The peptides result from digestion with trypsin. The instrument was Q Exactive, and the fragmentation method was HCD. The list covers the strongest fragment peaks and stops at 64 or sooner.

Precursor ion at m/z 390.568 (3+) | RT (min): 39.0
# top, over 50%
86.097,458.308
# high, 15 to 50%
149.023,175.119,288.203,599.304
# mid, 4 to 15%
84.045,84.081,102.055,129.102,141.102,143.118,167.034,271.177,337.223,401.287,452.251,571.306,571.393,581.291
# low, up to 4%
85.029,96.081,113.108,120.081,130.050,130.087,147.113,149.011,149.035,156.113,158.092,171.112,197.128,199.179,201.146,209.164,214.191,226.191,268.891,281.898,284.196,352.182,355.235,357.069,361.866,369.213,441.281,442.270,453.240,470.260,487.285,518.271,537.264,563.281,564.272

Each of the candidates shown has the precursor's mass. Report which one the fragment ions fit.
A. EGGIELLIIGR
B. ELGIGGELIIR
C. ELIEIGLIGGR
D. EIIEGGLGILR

Result: D, EIIEGGLGILR. How many b and y ions does each candidate match? 4 for A, 5 for B, 1 for C and 7 for D.

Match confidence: 99%
Annotated peaks: 84.045 -> imm E-H2O; 86.097 -> imm L/I; 102.055 -> a1; 143.118 -> internal GL-CO; 158.092 -> y1-NH3; 171.112 -> internal GL; 175.119 -> y1; 201.146 -> y3^2; 271.177 -> y2-NH3; 284.196 -> internal LGI; 288.203 -> y2; 401.287 -> y3; 441.281 -> y4-NH3; 458.308 -> y4; 571.306 -> a6; 571.393 -> y5; 581.291 -> b6-H2O; 599.304 -> b6